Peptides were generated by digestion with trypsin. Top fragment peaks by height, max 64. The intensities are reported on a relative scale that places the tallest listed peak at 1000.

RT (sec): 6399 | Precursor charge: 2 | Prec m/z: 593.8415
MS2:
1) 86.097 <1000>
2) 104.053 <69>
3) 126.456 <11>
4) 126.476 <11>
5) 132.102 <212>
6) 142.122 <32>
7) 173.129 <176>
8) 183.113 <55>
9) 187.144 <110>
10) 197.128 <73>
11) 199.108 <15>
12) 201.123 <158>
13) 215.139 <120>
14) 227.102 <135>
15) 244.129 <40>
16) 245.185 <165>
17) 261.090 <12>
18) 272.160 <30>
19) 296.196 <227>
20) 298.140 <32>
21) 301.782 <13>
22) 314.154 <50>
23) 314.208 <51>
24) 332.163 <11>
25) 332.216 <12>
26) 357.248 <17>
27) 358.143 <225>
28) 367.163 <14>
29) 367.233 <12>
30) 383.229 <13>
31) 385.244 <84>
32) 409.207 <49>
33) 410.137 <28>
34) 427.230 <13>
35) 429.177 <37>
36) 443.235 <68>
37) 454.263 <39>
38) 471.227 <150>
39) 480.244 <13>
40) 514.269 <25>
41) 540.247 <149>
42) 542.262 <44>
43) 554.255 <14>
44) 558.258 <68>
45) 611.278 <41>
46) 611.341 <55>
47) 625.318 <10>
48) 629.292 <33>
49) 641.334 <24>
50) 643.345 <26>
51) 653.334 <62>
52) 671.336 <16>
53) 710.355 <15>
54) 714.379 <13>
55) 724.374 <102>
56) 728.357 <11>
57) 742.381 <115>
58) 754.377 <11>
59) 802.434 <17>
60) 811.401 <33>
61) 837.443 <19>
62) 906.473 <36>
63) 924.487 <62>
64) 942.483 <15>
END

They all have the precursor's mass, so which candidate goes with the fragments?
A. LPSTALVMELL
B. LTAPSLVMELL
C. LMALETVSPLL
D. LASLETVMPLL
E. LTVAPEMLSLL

Best fit: E
Matched b and y fragment ions: 3 for A, 5 for B, 3 for C, 6 for D and 9 for E.

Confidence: high
Matched peaks:
- 132.10: y1
- 245.19: y2
- 332.22: y3
- 802.43: y7
- 215.14: b2
- 314.21: b3
- 385.24: b4
- 611.34: b6
- 742.38: b7
- 197.13: b2-H2O
- 296.20: b3-H2O
- 367.23: b4-H2O
- 724.37: b7-H2O
- 924.49: b9-H2O
- 187.14: a2
- 357.25: a4
- 173.13: internal TV-CO
- 183.11: internal TV-H2O
- 199.11: internal PE-CO
- 201.12: internal TV
- 227.10: internal PE
- 261.09: internal EM
- 272.16: internal TVA
- 298.14: internal APE
- 314.15: internal MLS-H2O
- 332.16: internal MLS
- 358.14: internal PEM
- 429.18: internal APEM
- 471.23: internal PEML
- 558.26: internal PEMLS
- 86.10: Imm-L/I
- 104.05: Imm-M